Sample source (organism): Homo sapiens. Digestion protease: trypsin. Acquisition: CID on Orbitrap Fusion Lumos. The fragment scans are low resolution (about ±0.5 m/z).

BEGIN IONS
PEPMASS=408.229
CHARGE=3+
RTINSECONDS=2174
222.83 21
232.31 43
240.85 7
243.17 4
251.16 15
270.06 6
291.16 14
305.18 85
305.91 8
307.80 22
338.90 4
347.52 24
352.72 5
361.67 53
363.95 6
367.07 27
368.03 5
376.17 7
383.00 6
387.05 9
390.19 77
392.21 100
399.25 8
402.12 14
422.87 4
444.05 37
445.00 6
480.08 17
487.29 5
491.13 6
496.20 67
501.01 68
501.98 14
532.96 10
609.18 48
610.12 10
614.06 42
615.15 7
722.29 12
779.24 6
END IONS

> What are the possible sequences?
1. [+229.1629]-HIEIGPDGR (confidence 0.99)

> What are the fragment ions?
444.05 y4+
222.83 y4++
501.01 y5+
251.16 y5++
614.06 y6+
307.80 y6++
367.07 b1+
480.08 b2+
609.18 b3+
305.18 b3++
722.29 b4+
361.67 b4++
779.24 b5+
390.19 b5++
496.20 b7++
352.72 b4-H2O++
487.29 b7-H2O++
402.12 p-H2O+++
368.03 b1+ isotope
445.00 y4+ isotope
501.98 y5+ isotope
610.12 b3+ isotope
615.15 y6+ isotope

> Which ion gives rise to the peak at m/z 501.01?
m/z 501.01 is assigned as y5+, that is, the last 5 residues (GPDGR), charge 1+.

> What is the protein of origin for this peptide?
Heterogeneous nuclear ribonucleoprotein H (HNRNPH1, P31943), residues 318 to 326; it is shared, with other genes numbering 2.

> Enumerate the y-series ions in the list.
y4, y5 and y6.